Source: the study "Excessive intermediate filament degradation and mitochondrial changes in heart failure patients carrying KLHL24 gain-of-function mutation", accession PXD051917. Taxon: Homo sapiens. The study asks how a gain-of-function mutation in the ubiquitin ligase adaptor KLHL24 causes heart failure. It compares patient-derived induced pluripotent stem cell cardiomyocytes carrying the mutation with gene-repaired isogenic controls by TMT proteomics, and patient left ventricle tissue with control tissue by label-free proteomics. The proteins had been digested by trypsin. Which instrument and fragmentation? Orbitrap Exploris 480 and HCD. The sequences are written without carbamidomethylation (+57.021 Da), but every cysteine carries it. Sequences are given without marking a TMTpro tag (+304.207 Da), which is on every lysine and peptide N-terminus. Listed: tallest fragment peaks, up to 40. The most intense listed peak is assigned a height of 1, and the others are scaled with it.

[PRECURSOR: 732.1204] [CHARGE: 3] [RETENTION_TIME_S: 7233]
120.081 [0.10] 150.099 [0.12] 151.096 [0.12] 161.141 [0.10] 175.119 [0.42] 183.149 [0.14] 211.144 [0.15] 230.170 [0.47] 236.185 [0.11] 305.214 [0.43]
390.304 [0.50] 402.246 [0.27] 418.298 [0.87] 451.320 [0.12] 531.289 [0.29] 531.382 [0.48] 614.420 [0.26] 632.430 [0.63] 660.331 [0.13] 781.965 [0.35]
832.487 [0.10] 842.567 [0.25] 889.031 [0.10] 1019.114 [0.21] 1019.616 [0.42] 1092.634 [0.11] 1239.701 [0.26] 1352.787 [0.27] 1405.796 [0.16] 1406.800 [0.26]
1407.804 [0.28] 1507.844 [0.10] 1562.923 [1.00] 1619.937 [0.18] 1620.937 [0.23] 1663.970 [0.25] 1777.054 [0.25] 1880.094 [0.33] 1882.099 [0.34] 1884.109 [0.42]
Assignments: 175.119 [y1], 402.246 [y3], 531.289 [y4], 660.331 [y5], 1092.634 [y6], 1239.701 [y7], 1352.787 [y8], 1562.923 [y10], 781.965 [y10++], 1663.970 [y11], 832.487 [y11++], 1777.054 [y12], 889.031 [y12++], 418.298 [b1], 531.382 [b2], 632.430 [b3], 842.567 [b5], 614.420 [b3-H2O], 390.304 [a1], 183.149 [PI-CO internal], 211.144 [PI internal], 120.081 [imm F], 305.214 [whole tag]
First choice: ILTPIIFKEENLR
Estimated probability: 99%
Modifications: only the fixed ones
Share of listed intensity explained: 66%
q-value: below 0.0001
Species: Homo sapiens
Stretches of unproven order: P4-I5, N11-L12